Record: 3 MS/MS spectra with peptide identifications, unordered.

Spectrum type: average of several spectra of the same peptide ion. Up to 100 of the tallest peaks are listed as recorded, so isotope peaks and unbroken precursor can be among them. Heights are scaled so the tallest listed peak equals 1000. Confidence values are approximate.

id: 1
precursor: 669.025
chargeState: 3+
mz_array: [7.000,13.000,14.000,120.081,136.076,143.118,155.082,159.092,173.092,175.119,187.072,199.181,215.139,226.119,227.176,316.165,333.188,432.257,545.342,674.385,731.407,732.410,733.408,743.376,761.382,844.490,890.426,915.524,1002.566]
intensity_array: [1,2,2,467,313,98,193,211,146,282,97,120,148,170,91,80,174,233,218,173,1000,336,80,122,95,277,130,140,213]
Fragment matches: 731.407 y7, 120.081 F immonium, 732.410 y7+i, 175.119 y1, 844.490 y8, 432.257 y4, 545.342 y5, 1002.566 y10, 155.082 b2-18, 333.188 y3, 674.385 y6, 226.119 b3-18, 173.092 b2, 915.524 y9, 890.426 b9, 743.376 b8-18, 187.072 internal GE, 761.382 b8, 733.408 y7+2i, 316.165 y3-17
Sequence: ATAAEFGIELSAIGELVSAR
Conf.: 99%
Modifications: none
Calculated mass: 2004.0528 Da
Cleavages seen: 12 of 19

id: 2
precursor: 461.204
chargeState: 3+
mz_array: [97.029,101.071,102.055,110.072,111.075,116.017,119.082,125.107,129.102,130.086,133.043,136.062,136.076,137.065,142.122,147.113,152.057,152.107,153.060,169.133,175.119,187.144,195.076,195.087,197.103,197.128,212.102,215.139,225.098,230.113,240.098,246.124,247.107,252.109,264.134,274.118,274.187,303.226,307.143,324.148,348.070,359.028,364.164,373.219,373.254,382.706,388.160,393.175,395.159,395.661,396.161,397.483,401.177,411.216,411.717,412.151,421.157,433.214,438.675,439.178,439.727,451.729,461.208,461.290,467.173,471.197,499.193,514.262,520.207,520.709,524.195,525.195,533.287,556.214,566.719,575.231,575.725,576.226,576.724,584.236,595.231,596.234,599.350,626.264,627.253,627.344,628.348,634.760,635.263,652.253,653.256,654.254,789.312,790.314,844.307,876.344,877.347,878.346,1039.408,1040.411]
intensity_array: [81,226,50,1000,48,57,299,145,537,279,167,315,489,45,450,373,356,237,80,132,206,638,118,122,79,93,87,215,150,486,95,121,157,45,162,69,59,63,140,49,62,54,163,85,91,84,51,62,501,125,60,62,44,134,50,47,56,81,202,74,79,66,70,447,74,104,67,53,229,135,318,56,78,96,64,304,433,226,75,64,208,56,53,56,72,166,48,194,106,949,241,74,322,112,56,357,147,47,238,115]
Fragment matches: 110.072 H immonium, 652.253 y7, 187.144 a2, 129.102 y1-18, 395.159 y8(2+), 136.076 Y immonium, 230.113 internal TQ, 575.725 y11-17(2+), 147.113 y1, 876.344 y9, 789.312 y8, 524.195 y5, 575.231 y11-18(2+), 130.086 y1-17, 653.256 y7+i, 1039.408 y10, 520.207 y10(2+), 576.226 y11-17(2+)+i, 101.071 Q immonium, 215.139 b2, 595.231 y6, 438.675 y9(2+), 634.760 y12(2+), 133.043 C(cam) immonium, 364.164 y3, 225.098 internal SH, 877.347 y9+i, 307.143 y2, 520.709 y10(2+)+i, 395.661 y8(2+)+i, 195.087 internal HG, 1040.411 y10+i, 790.314 y8+i, 635.263 y12(2+)+i, 197.128 b2-18, 212.102 internal TQ-18, 197.103 internal SH-28, 576.724 y11-17(2+)+2i, 654.254 y7+2i, 439.178 y9(2+)+i, 467.173 y4, 461.208 p(3+), 584.236 y11(2+), 393.175 internal TQY, 396.161 y8(2+)+2i, 525.195 y5+i, 596.234 y6+i, 388.160 internal YSH, 111.075 H immonium+i, 878.346 y9+2i
Sequence: LTQYSHGAGCGC(+57.02)K
Conf.: 99%
Modifications: carbamidomethylation on C12
Calculated mass: 1380.5915 Da
Cleavages seen: 12 of 12
Protein: Selenide, water dikinase (selD, P16456)

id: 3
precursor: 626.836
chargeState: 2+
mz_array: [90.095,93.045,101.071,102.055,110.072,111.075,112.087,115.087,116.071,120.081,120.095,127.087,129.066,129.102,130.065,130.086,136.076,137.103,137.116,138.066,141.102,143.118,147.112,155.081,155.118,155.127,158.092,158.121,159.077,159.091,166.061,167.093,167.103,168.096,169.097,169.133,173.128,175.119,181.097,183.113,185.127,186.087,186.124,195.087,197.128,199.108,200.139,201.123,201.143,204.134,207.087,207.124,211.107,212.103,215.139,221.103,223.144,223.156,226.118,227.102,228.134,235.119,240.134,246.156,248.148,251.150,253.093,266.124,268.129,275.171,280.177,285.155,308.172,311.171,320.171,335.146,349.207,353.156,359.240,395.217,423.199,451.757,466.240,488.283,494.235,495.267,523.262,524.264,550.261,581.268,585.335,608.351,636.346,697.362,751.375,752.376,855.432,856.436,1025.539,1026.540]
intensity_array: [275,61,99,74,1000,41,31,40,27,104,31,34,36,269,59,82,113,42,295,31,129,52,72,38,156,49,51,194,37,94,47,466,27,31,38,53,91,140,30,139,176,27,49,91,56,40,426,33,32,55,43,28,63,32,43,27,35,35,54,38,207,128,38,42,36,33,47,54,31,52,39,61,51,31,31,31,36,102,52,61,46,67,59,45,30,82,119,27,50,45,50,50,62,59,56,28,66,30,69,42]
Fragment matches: 110.072 H immonium, 200.139 a2, 129.102 y1-18, 228.134 b2, 353.156 internal SAH(+57.02), 130.086 y1-17, 147.112 y1, 1025.539 y10, 855.432 y8, 211.107 b2-17, 285.155 b3, 697.362 y6, 466.240 internal ISAH(+57.02), 751.375 y7-17, 204.134 y2, 275.171 y3, 186.124 y2-18, 423.199 internal H(+57.02)ID, 1026.540 y10+i, 111.075 H immonium+i, 201.143 a2+i, 335.146 internal SAH(+57.02)-18, 268.129 b3-17, 494.235 internal AH(+57.02)ID, 856.436 y8+i, 752.376 y7-17+i
Sequence: NIGISAH(+57.02)IDAGK
Conf.: 98%
Modifications: carbamidomethylation on H7
Calculated mass: 1251.6571 Da
Cleavages seen: 7 of 11
Protein: Elongation factor G (fusA, P0A6M8)

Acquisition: The sample is from Escherichia coli. Ion dissociation was performed by HCD.